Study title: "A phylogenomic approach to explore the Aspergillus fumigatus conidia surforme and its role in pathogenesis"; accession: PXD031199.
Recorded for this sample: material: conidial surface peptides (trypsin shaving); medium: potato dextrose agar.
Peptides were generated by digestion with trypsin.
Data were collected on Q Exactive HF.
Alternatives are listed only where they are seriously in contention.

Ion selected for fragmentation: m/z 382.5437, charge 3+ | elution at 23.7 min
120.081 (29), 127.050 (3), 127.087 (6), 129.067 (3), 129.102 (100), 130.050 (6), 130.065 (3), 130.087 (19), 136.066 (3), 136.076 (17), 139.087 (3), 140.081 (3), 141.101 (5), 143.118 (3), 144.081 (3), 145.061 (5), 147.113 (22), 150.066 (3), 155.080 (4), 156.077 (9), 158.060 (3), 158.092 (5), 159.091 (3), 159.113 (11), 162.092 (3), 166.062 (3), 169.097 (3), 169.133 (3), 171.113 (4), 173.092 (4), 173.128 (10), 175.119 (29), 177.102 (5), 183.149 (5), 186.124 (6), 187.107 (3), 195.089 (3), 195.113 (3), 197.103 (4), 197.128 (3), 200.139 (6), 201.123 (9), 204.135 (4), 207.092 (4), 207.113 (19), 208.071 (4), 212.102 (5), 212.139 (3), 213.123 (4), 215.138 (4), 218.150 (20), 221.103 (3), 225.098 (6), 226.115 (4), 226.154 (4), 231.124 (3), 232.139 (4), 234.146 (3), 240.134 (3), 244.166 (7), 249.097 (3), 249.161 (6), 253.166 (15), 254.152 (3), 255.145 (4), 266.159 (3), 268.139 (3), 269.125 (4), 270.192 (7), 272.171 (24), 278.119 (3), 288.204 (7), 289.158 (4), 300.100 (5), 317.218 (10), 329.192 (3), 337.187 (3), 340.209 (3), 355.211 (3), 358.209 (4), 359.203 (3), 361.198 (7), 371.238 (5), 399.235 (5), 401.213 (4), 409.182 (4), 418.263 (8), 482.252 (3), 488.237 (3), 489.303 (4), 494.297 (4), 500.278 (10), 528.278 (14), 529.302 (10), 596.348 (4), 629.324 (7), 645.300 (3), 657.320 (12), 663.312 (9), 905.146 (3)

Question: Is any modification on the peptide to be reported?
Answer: No, there is none to report.

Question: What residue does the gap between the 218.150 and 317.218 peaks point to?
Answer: Observed difference: 99.068. Matching residue: valine (V). Residue mass: 99.068.

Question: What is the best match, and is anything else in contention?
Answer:
1. LREEEATVAK [99%]

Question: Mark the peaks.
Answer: 127.087 = b2-NH3++, 129.102 = y1-H2O, 130.087 = y1-NH3, 147.113 = y1, 159.113 = y3++, 200.139 = y2-H2O, 201.123 = y2-NH3, 218.150 = y2, 253.166 = b2-NH3, 270.192 = b2, 317.218 = y3, 371.238 = a3, 399.235 = b3, 418.263 = y4, 489.303 = y5, 528.278 = b4, 629.324 = a5, 657.320 = b5

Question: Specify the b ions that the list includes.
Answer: b2, b3, b4 and b5.

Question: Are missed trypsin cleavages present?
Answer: missed=1; after R2.